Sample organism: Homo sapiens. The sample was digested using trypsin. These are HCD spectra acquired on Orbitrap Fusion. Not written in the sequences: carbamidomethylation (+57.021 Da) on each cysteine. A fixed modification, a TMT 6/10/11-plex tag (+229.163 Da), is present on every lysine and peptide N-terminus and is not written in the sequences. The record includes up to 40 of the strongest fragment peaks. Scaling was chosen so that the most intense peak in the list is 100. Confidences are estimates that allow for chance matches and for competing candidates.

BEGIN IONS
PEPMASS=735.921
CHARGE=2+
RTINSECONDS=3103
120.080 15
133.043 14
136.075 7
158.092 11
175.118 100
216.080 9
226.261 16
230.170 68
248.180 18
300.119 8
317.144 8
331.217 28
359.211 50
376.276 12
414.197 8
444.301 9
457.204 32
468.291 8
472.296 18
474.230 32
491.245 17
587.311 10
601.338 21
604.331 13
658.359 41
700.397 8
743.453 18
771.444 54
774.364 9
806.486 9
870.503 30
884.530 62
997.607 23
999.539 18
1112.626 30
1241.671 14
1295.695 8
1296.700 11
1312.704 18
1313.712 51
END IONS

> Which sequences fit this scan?
ELEGILLPSDR, probability 99%

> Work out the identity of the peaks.
158.092: y1-NH3
175.118: y1
230.170: whole tag
300.119: int PSD
331.217: a1
359.211: b1
444.301: a2
457.204: y4-NH3
472.296: b2
474.230: y4
587.311: y5
601.338: b3
658.359: b4
700.397: y6
743.453: a5
771.444: b5
870.503: y8
884.530: b6
997.607: b7
999.539: y9
1112.626: y10

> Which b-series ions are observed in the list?
b1, b2, b3, b4, b5, b6 and b7.

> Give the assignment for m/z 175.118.
Ion: y1. m/z: 175.118. Corresponds to the last residue (R), charge 1+.

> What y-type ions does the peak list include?
y1, y4, y5, y6, y8, y9 and y10.

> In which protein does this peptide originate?
Protein OS-9 (OS9, Q13438), residues 439 to 449.